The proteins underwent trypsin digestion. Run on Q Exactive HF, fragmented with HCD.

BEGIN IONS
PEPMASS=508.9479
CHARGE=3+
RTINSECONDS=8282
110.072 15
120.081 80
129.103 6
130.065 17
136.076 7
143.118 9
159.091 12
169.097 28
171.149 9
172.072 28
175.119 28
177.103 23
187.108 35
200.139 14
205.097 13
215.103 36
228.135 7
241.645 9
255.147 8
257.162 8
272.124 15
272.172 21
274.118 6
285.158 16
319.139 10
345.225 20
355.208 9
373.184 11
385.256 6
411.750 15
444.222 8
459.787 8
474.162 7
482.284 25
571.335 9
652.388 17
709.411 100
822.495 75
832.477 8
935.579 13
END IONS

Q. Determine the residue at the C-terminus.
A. R (arginine).

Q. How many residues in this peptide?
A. 15 residues.

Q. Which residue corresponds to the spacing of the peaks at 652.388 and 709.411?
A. Subtraction gives 57.023, which matches the residue mass of glycine (G) (57.021).

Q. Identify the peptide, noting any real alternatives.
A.
- VDGFGNILGGIHGLR - 99%

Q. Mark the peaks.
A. y1 175.119, y3 345.225, y4 482.284, y4(2+) 241.645, y6 652.388, y7 709.411, y7(2+) 355.208, y8 822.495, y8(2+) 411.750, y9 935.579, b2 215.103, b3 272.124, a2 187.108, int GN 172.072, int GF-CO 177.103, int NI-CO 200.139, int GF 205.097, int NI 228.135, int GNI 285.158, int FGN 319.139, Imm-H 110.072, Imm-F 120.081

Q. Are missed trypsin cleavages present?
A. No site was missed.